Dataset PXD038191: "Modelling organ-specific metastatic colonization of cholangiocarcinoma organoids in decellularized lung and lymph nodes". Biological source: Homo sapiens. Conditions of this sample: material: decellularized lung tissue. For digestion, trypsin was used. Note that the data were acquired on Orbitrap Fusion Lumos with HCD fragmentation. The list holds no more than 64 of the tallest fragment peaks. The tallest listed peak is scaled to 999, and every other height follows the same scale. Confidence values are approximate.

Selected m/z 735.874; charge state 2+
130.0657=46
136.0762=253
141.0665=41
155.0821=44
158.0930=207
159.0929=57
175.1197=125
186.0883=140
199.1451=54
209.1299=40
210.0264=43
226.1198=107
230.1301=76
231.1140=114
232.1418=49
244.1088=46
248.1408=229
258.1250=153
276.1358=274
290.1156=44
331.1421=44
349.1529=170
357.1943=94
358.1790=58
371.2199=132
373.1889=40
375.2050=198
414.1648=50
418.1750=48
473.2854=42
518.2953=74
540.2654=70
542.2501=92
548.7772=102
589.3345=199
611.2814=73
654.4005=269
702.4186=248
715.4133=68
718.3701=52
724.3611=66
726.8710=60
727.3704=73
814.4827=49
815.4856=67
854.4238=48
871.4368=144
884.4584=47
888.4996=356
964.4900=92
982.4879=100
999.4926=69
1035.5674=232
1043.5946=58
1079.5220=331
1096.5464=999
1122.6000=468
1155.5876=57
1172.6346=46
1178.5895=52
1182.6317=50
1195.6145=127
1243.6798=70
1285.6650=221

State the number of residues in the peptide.
It has 12 residues.

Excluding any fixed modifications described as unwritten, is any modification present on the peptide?
Modifications to report: none.

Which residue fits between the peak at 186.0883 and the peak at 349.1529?
A residue mass of 163.0633, that of tyrosine (Y), matches the observed gap of 163.0646.

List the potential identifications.
NAYSFWLATIER [very strong, 99%]

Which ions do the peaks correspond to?
y9 1122.6000; y7 888.4996; imm. Y 136.0762; y6 702.4186; y8 1035.5674; y10 1285.6650; a2 158.0930; y5 589.3345; b3 349.1529; b2 186.0883; y1 175.1197; y4 518.2953; p-NH3^2 727.3704; p-H2O^2 726.8710; imm. W 159.0929; b4-H2O 418.1750; b3-H2O 331.1421

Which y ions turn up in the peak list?
y1, y4, y5, y6, y7, y8, y9 and y10.